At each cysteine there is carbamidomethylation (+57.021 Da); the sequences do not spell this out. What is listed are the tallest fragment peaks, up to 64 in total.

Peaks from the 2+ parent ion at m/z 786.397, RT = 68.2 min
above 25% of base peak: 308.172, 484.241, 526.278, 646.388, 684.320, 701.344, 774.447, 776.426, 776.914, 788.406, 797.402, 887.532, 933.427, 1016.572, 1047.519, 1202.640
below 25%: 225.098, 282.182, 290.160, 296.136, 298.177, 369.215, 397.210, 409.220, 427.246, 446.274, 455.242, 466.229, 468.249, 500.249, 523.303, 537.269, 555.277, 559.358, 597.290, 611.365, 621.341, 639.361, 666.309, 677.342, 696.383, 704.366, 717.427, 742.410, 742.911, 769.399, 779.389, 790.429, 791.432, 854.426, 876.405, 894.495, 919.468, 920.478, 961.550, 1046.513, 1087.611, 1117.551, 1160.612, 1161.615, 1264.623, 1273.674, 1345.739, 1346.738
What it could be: {"GIHFALGPMMNIDR": "probable"}
Elemental formula: C69H110N20O18S2 | Monoisotopic mass: 1570.7748 Da | Matched intensity: 26% | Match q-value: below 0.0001 | Order taken from the database: G1-I2, P8-R14
Identified fragments: b3-H2O = 290.160 | b3 = 308.172 | a4 = 427.246 | b4 = 455.242 | y4-NH3 = 500.249 | b5 = 526.278 | a6 = 611.365 | b6 = 639.361 | b7 = 696.383 | y12^2+ = 701.344 | y7 = 876.405 | y8 = 933.427 | y9 = 1046.513 | y9 M+1 = 1047.519 | y10 = 1117.551 | y11 = 1264.623

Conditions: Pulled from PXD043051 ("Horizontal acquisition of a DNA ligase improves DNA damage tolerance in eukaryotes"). Material from Adineta vaga was analysed. Sample details: material: whole animal soluble protein extract. The peptides come from proteins digested with trypsin. The peptides were measured on timsTOF Pro.